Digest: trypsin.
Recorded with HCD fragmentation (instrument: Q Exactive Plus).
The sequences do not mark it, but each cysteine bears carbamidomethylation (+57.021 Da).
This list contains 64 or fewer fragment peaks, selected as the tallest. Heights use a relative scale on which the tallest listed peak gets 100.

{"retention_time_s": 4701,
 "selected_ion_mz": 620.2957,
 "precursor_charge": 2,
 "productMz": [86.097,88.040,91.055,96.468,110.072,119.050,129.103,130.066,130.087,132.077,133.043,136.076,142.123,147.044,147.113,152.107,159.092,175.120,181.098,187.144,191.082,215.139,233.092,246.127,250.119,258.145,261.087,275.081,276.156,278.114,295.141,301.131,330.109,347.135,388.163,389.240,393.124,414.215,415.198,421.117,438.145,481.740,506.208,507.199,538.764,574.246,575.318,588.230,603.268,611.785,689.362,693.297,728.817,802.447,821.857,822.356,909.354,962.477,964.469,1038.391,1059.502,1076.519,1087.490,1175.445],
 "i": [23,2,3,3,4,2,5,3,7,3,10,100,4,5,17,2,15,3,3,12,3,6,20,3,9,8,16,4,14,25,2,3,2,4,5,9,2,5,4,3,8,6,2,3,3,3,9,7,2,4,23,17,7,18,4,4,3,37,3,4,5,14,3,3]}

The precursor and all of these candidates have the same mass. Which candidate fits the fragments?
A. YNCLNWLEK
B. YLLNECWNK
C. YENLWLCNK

A - YNCLNWLEK.

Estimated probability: 99%
Annotation: y1 (147.113) | y2 (276.156) | y3 (389.240) | y4 (575.318) | y5 (689.362) | y6 (802.447) | y7 (962.477) | y7(2+) (481.740) | y8 (1076.519) | y8(2+) (538.764) | b2 (278.114) | b3 (438.145) | y1-H2O (129.103) | y1-NH3 (130.087) | y2-H2O (258.145) | y8-NH3 (1059.502) | b2-NH3 (261.087) | b3-NH3 (421.117) | a2 (250.119) | precursor-NH3(2+) (611.785) | internal NC (275.081) | internal NW (301.131) | internal NCL (388.163) | internal LNW (414.215) | internal CLNW (574.246) | imm L/I (86.097) | imm C(cam) (133.043) | imm Y (136.076) | imm W (159.092)